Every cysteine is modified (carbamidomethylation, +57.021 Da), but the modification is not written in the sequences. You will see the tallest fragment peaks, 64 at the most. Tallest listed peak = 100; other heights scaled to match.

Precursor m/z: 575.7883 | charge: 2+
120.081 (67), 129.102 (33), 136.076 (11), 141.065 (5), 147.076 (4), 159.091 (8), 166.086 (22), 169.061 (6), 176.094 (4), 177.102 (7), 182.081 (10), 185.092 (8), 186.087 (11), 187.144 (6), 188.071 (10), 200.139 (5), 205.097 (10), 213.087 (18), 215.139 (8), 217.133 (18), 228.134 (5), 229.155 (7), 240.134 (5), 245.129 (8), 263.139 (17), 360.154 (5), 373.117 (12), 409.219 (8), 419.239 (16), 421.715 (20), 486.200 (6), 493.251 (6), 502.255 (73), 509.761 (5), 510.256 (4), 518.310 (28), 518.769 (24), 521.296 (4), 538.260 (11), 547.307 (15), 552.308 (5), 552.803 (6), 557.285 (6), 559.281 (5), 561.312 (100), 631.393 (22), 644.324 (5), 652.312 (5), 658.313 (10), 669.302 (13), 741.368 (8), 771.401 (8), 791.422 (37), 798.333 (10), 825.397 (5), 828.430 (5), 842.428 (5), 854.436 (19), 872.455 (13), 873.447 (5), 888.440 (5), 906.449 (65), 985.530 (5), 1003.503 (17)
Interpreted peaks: 502.255 = y8++, 120.081 = imm F, 906.449 = y7, 791.422 = y6, 518.310 = y4, 631.393 = y5, 166.086 = y1, 213.087 = int(PD), 217.133 = a2, 263.139 = y2, 1003.503 = y8, 419.239 = y3, 373.117 = int(PDC), 245.129 = b2, 185.092 = int(PD-CO), 741.368 = int(PDCIVR), 493.251 = b8++, 486.200 = int(PDCI), 888.440 = b7, 360.154 = b3
Peptide call: FPDCIVRPF (confidence 99%)
Precursor mass error: -1.8 ppm; Backbone bonds with an ion: 8 of 8; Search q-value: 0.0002; Taxon: Homo sapiens; Order not fixed by the main ion series: none

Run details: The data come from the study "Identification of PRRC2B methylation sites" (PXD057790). Organism: Homo sapiens. Sample conditions: strain: HEK 293T; extract: chymotrypsin digest. The proteins underwent chymotrypsin digestion. Acquisition: HCD on Q Exactive.